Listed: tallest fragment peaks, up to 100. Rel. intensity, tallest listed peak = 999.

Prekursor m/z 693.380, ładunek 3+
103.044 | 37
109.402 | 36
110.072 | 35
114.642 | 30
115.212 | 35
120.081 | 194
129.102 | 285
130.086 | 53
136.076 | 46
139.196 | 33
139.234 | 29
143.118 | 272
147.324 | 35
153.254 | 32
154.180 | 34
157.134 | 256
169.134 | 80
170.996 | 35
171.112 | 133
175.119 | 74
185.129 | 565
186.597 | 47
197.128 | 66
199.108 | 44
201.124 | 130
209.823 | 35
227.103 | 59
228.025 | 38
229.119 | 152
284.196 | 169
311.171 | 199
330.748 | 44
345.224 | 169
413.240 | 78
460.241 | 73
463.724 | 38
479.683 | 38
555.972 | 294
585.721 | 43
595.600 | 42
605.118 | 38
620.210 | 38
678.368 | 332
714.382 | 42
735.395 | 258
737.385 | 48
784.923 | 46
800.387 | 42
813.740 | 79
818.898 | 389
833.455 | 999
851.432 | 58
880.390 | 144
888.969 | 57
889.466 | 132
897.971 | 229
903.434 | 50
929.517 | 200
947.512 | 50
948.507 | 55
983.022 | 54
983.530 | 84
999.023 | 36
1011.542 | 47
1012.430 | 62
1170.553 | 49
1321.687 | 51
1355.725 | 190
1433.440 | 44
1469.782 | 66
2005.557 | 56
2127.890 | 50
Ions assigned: {"internal AV-CO": 143.118, "a2+": 157.134, "internal PV-CO": 169.134, "internal AV": 171.112, "y1+": 175.119, "b2+": 185.129, "internal PV": 197.128, "internal EP-CO": 199.108, "internal VE-CO": 201.124, "internal EP": 227.103, "internal VE": 229.119, "b3+": 284.196, "internal PVN": 311.171, "y3+": 345.224, "b4+": 413.240, "y12++": 678.368, "y13++": 735.395, "y14++": 784.923, "y15++": 833.455, "y16-H2O++": 888.969, "b9-H2O+": 889.466, "y16++": 897.971, "y8+": 929.517, "y17++": 947.512, "y18++": 983.022, "y18++ isotope": 983.530, "y12+": 1355.725, "y13+": 1469.782}
Shortlist: {"IAVEPVNPSELPKMLDGLR": "very strong"}
Modifications: none
Chemical formula: C92H156N24O28S
Calculated mass: 2077.1242 Da
Share of listed intensity explained: 63%
From protein: 116 kDa U5 small nuclear ribonucleoprotein component (EFTUD2, Q15029)
Position in protein: 590-608
Species: Homo sapiens
Order not shown by the fragments: P8-L11, P12-D16, G17-L18

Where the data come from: The sample comes from Homo sapiens. The sample: strain: K562; material: nuclear fraction; extract: total protein; method: nanoLC-MS/MS Q Exactive Plus, data-dependent. Proteins were cut into peptides with trypsin. Fragmentation used: HCD.